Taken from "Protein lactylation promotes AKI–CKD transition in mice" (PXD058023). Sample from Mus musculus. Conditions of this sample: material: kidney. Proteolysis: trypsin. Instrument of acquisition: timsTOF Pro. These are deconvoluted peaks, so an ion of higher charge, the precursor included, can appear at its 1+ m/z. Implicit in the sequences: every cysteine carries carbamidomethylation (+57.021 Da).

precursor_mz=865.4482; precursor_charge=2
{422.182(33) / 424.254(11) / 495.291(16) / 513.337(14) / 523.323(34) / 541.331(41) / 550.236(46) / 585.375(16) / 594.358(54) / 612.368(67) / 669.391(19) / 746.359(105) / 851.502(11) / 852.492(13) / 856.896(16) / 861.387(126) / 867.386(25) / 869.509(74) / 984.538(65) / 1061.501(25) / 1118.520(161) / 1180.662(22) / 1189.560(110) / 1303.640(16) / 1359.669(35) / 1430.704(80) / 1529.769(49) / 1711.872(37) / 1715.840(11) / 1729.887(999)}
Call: VTVAGLAGK[Lactyl]DPVQCSR (90%)
Chemical formula: C72H124N22O25S
Mass error: -0.6 ppm
Explained intensity: 94%
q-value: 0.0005
From protein: Parkinson disease protein 7 homolog (Park7, Q99LX0)
Precursor neutral mass: 1728.882 Da
Order not fixed by the main ion series: V1-T2, G5-L6, P11-V12, C14-R16
Matched peaks:
precursor	1729.887
y9	1118.520
y7	861.387
y10	1189.560
y6	746.359
y13	1430.704
b9	869.509
b7	612.368
b10	984.538
b7-H2O	594.358
y14	1529.769
y4	550.236
b6	541.331
y12	1359.669
b6-H2O	523.323
y3	422.182
y8	1061.501
b12	1180.662
b8	669.391
a6	513.337
b9-NH3	852.492
b9-H2O	851.502